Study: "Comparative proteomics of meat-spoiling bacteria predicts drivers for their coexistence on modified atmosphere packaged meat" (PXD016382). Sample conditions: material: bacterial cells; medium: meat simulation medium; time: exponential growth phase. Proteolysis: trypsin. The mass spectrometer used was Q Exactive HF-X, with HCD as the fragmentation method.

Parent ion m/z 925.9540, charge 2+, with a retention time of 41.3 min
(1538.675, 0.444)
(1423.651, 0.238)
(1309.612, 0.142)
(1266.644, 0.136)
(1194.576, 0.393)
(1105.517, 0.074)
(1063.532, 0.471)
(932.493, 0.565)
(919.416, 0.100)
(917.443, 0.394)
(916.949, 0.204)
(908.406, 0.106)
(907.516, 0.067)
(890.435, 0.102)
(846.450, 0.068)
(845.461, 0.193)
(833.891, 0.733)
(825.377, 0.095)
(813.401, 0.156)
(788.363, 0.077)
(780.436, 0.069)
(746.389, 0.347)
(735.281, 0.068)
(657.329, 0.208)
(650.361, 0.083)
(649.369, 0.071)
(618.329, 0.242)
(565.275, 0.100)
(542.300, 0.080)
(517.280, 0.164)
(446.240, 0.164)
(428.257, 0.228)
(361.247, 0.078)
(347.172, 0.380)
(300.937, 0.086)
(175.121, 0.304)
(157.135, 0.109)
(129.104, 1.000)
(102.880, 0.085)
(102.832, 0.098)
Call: ALKDNDMMSVQTAVGDR
Probability correct: 99%
Runners-up: none found
Modified residues: none; Formula: C74H127N23O28S2; Calculated mass: 1849.8662 Da; Bond coverage: 15 of 16; Species: Leuconostoc gasicomitatum; Order not fixed by the main ion series: G15-D16
Peak labels: a2 at 157.14; y1 at 175.12; y3 at 347.17; b4 at 428.26; y4 at 446.24; y5 at 517.28; b5 at 542.30; y6 at 618.33; b6 at 657.33; y7 at 746.39; y15-NH3++ at 825.38; y15++ at 833.89; y8 at 845.46; y16++ at 890.44; precursor-H2O++ at 916.95; precursor-NH3++ at 917.44; b8 at 919.42; y9 at 932.49; y10 at 1063.53; b10 at 1105.52; y11 at 1194.58; y12 at 1309.61; y13 at 1423.65; y14 at 1538.68